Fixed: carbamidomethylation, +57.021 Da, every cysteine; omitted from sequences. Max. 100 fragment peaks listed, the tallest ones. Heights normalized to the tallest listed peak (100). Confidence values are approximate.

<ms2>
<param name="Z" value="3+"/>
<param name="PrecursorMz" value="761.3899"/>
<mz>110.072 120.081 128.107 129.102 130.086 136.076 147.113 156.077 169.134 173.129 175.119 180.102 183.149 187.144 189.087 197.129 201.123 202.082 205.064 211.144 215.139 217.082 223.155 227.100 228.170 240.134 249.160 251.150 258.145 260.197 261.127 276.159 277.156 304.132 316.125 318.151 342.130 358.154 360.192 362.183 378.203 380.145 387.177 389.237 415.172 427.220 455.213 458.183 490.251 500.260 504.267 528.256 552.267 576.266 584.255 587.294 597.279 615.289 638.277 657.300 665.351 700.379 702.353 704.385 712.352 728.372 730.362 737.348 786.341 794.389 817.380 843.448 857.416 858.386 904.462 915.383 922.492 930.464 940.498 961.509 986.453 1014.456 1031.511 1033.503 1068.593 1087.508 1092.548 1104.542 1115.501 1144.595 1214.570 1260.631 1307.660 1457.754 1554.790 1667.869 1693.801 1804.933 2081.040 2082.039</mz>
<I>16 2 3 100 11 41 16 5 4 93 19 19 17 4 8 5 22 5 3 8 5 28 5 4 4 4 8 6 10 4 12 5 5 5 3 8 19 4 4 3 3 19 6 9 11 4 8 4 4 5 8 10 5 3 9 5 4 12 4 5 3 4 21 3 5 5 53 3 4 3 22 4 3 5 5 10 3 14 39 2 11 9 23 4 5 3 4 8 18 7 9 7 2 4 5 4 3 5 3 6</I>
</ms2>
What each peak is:
  147.113 y1 +K
  389.237 y3 +LE
  504.267 y4 +D
  730.362 y6 +PE
  843.448 y7 +L
  940.498 y8 +P
  1068.593 y9 +K
  1554.790 y13
  1667.869 y14 +I
  1804.933 y15 +H
  2082.039 y18 +GGY
  201.123 b2 +SI
  258.145 b3 +G
  615.289 b6 +GYH
  728.372 b7 +I
  857.416 b8 +E
  986.453 b9 +E
  1115.501 b10 +E
  1214.570 b11 +V
  129.102 y1-H2O
  130.086 y1-NH3
  712.352 y6-H2O
  922.492 y8-H2O
  240.134 b3-H2O
  597.279 b6-H2O
  173.129 a2
  587.294 a6
  700.379 a7
  1087.508 a10
  183.149 internal-PL-CO
  211.144 internal-PL
  223.155 internal-HI-CO
  228.170 internal-VK
  251.150 internal-HI
  342.130 internal-PED
  358.154 internal-GYH
  415.172 internal-GGYH
  455.213 internal-LPED
  552.267 internal-PLPED
  584.255 internal-PEDLE
  665.351 internal-PLPEDL
  110.072 H immonium
  136.076 Y immonium
Rank 1: SIGGYHIEEEVKPLPEDLEK (secure)
PTMs: none
Explained intensity: 61%
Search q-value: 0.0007
Residues whose order the peaks leave open: S1-I2, G4-Y5, P15-E16, L18-E19

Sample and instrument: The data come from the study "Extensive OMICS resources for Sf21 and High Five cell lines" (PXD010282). The study's record names Spodoptera frugiperda and Trichoplusia ni. Sample conditions: strain: Sf21; material: cells; extract: tryptic peptides, high pH reversed-phase prefractionated; method: MaxQuant Andromeda peak list, HCD FTMS. The digesting enzyme was trypsin. Where isotope peaks gave a fragment's charge, it was converted to its singly charged m/z.